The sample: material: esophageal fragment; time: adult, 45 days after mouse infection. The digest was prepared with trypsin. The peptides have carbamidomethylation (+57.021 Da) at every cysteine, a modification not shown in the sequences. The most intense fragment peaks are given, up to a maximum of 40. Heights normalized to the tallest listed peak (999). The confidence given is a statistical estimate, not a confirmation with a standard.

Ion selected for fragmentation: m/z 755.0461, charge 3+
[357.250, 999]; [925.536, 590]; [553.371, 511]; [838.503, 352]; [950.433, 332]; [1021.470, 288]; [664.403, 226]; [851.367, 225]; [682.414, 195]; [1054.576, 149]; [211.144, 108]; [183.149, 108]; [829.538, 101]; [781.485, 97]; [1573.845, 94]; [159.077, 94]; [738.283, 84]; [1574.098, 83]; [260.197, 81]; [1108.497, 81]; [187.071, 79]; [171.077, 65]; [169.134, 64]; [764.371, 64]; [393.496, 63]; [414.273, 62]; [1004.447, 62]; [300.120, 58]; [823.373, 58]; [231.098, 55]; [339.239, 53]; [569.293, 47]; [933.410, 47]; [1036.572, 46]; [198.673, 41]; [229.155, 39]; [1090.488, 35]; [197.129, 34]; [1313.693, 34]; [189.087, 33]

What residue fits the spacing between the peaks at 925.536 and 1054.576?
Subtraction gives 129.040, which matches the residue mass of glutamate (E) (129.043).

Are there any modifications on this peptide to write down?
None.

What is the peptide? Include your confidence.
GENGENHLVASTESGVEPVPLK (secure)

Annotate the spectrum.
357.250 = y3; 925.536 = y9; 553.371 = y5; 838.503 = y8; 950.433 = b9; 1021.470 = b10; 664.403 = y6-H2O; 851.367 = b8; 682.414 = y6; 1054.576 = y10; 211.144 = int. PL; 183.149 = int. PL-CO; 781.485 = y7; 159.077 = a2; 738.283 = b7; 260.197 = y2; 1108.497 = b11; 187.071 = b2; 171.077 = int. ST-H2O; 169.134 = int. PV-CO; 1004.447 = b10-NH3; 823.373 = a8; 231.098 = int. TE; 339.239 = y3-H2O; 933.410 = b9-NH3; 1036.572 = y10-H2O; 1090.488 = b11-H2O; 197.129 = int. PV; 1313.693 = y13; 189.087 = int. ST